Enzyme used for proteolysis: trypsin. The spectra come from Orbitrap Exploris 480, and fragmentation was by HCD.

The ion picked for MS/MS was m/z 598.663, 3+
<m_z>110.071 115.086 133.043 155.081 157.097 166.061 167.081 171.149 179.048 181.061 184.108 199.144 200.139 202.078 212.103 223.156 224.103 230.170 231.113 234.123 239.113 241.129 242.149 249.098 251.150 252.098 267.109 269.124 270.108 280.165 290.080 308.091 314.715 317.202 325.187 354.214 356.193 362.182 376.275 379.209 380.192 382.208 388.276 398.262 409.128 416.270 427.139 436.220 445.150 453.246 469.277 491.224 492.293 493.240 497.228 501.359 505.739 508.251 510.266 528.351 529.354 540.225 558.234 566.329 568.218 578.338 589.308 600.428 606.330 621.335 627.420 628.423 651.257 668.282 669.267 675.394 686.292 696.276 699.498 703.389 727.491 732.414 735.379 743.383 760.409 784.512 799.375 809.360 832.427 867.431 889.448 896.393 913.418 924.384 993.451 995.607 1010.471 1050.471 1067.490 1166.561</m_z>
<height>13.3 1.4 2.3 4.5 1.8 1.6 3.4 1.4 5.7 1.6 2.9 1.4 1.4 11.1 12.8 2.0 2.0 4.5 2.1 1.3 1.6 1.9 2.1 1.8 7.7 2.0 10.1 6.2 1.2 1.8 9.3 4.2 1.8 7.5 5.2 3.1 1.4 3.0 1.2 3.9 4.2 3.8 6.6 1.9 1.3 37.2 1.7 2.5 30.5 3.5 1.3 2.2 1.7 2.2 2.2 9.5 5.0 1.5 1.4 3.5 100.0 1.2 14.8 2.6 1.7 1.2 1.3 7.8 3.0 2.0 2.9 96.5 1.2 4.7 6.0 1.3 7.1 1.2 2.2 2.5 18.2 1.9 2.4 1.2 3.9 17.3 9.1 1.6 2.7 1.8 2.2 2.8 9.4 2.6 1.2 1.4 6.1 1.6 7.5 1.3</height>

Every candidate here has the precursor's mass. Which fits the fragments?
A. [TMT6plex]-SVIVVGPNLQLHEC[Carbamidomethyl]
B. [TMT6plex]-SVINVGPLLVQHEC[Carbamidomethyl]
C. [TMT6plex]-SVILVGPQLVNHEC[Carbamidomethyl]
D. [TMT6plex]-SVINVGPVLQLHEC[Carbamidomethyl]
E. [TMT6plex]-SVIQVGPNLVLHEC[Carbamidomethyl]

The answer is A, [TMT6plex]-SVIVVGPNLQLHEC[Carbamidomethyl].

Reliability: 0.99
Marked peaks:
immonium H: 110.07
immonium C(cam): 133.04
int GP: 155.08
int VG: 157.10
int VV-CO: 171.15
y1: 179.05
int PN-CO: 184.11
int VV: 199.14
int PN: 212.10
int LH-CO: 223.16
whole tag: 230.17
int HE-CO: 239.11
int LQ: 242.15
int HE-H2O: 249.10
int LH: 251.15
int HE: 267.11
int GPN: 269.12
y2-H2O: 290.08
y2: 308.09
b1: 317.20
int PNL: 325.19
int NLQ: 356.19
int LHE-H2O: 362.18
int QLH: 379.21
int LHE: 380.19
int GPNL: 382.21
a2: 388.28
b2-H2O: 398.26
b2: 416.27
y3-H2O: 427.14
y3: 445.15
int PNLQ: 453.25
int NLQL: 469.28
int LQLH: 492.29
y8-NH3++: 497.23
a3: 501.36
y8++: 505.74
int QLHE: 508.25
b3: 529.35
y4-H2O: 540.23
y4: 558.23
int PNLQL: 566.33
a4: 600.43
b4: 628.42
y5-H2O: 668.28
y5-NH3: 669.27
y5: 686.29
a5: 699.50
int PNLQLH: 703.39
b5: 727.49
b6: 784.51
y6: 799.38
y7-NH3: 896.39
y7: 913.42
y8-NH3: 993.45
b8: 995.61
y8: 1010.47
y9-NH3: 1050.47
y9: 1067.49
y10: 1166.56